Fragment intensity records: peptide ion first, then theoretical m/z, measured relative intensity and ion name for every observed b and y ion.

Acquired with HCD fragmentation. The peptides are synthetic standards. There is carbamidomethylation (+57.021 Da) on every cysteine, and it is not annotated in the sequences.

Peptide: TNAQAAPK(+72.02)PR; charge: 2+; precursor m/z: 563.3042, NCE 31
175.119 329 y1+
216.098 672 b2+
272.172 185 y2+
287.135 406 b3+
320.692 29 y5++
415.194 61 b4+
455.759 2 y8++
472.288 30 y3+
486.231 101 b5+
557.268 94 b6+
569.341 999 y4+
640.378 493 y5+
711.415 817 y6+
839.473 260 y7+
854.437 21 b8+
910.510 382 y8+

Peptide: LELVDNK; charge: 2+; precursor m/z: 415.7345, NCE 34
147.113 431 y1+
243.134 999 b2+
261.156 590 y2+
356.218 113 b3+
376.183 395 y3+
475.251 201 y4+
588.335 326 y5+
717.378 157 y6+

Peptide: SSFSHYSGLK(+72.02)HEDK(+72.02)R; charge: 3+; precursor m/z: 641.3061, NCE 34
175.071 114 b2+
175.119 237 y1+
375.235 999 y2+
378.685 269 y5++
409.172 38 b4+
478.743 79 y6++
490.262 135 y3+
535.285 38 y7++
546.231 85 b5+
563.796 84 y8++
607.312 214 y9++
619.305 321 y4+
652.307 58 b11++
688.844 405 y10++
709.294 64 b6+
756.363 613 y5+
757.373 464 y11++
774.342 85 b13++
796.326 46 b7+
800.889 209 y12++
853.348 105 b8+
874.424 55 y13++
956.480 153 y6+
966.432 146 b9+
1126.585 93 y8+
1166.548 109 b10+
1213.617 217 y9+
1376.680 117 y10+

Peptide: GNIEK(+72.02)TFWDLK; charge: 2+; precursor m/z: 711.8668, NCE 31
147.113 320 y1+
172.072 999 b2+
260.197 416 y2+
285.156 237 b3+
375.224 364 y3+
405.213 5 y6++
414.198 88 b4+
505.271 45 y7++
561.303 291 y4+
569.793 21 y8++
614.314 67 b5+
626.335 48 y9++
708.372 264 y5+
715.362 28 b6+
809.419 553 y6+
1009.535 514 y7+
1048.510 5 b8+
1138.578 517 y8+
1251.662 89 y9+

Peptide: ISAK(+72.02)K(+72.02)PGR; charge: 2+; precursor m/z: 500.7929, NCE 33
175.119 247 y1+
201.123 73 b2+
232.140 22 y2+
272.160 236 b3+
329.193 201 y3+
365.216 53 y5++
400.735 18 y6++
444.251 19 y7++
472.277 562 b4+
529.309 576 y4+
729.425 999 y5+
800.462 814 y6+
887.495 27 y7+

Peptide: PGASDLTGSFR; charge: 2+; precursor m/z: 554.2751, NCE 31
155.081 843 b2+
175.119 150 y1+
226.119 489 b3+
313.151 109 b4+
322.187 37 y2+
398.203 39 y7++
409.219 38 y3+
428.178 274 b5+
466.241 268 y4+
477.238 21 y9++
541.262 52 b6+
567.289 570 y5+
642.309 35 b7+
680.373 435 y6+
699.331 14 b8+
786.363 4 b9+
795.400 330 y7+
882.432 490 y8+
933.431 7 b10+
953.469 394 y9+
1010.490 999 y10+

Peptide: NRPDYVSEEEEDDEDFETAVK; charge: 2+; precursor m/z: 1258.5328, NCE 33
147.113 439 y1+
246.181 479 y2+
271.151 557 b2+
317.218 388 y3+
418.266 618 y4+
483.231 999 b4+
547.309 215 y5+
646.294 312 b5+
694.377 262 y6+
745.363 699 b6+
789.813 121 b13++
809.404 86 y7+
832.395 189 b7+
911.848 298 b15++
938.447 154 y8+
961.437 422 b8+
1053.474 174 y9+
1090.480 456 b9+
1100.427 57 b18++
1168.500 77 y10+
1219.523 341 b10+
1297.543 71 y11+
1348.565 359 b11+
1463.592 218 b12+
1578.619 342 b13+
1707.662 179 b14+
1822.689 393 b15+
1969.757 63 b16+

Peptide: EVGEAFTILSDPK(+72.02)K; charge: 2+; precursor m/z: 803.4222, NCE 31
147.113 94 y1+
229.118 179 b2+
286.140 67 b3+
347.229 81 y2+
415.182 60 b4+
444.282 999 y3+
486.219 67 b5+
559.309 160 y4+
596.335 4 y10++
633.288 11 b6+
646.341 289 y5+
734.336 6 b7+
738.901 1 y13++
759.425 364 y6+
847.420 13 b8+
872.509 264 y7+
960.504 10 b9+
973.556 340 y8+
1047.536 5 b10+
1120.625 320 y9+
1191.662 175 y10+
1320.705 28 y11+
1377.726 165 y12+
1459.731 4 b13+